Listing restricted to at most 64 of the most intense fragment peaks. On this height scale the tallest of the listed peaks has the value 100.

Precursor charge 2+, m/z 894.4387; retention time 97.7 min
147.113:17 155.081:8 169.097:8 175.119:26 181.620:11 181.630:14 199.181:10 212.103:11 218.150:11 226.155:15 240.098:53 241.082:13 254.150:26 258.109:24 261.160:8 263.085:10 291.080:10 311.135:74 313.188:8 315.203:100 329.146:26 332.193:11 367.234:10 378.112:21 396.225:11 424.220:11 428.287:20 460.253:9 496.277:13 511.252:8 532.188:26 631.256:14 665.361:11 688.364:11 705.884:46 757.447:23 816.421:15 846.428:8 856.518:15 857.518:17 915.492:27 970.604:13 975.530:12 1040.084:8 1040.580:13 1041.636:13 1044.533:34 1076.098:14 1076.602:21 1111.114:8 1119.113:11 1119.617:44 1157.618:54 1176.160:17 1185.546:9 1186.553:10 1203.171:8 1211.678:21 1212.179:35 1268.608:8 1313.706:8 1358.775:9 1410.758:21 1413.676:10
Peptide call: C[Pyro-carbamidomethyl]FSPGVIEVQEVQGQK - 0.75
Neutral mass: 1786.863 Da
Peak annotations:
147.113 y(1)
254.150 int. PGV
263.085 a(2)
291.080 b(2)
332.193 y(3)
367.234 int. PGVI
378.112 b(3)
460.253 y(4)
496.277 int. PGVIE
532.188 b(5)
631.256 b(6)
688.364 y(6)
705.884 y(13)²⁺
816.421 y(7)
915.492 y(8)
1044.533 y(9)
1157.618 y(10)
1313.706 y(12)
1410.758 y(13)

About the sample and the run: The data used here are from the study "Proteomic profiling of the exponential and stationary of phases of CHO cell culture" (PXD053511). Derived from Cricetulus griseus. Cells treated briefly with cycloheximide, pelleted, RIPA lysis with sonication, semi-automated SP3 tryptic digestion; nano-LC C18 (50 cm PepMap) 140 min gradient, Orbitrap Eclipse positive-mode DDA with HCD, Orbitrap MS2. Conditions of this sample: strain: CHO-K1GS (non-antibody producing); material: cell pellet; medium: CD FortiCHO with 4 mM L-glutamine; treatment: cycloheximide before harvest; dose: 100 µg/ml for 5 min; time: 96 h (exponential phase). Enzymatic digestion was performed using trypsin. The fragmentation method was HCD, and the measurements were made on Orbitrap Eclipse.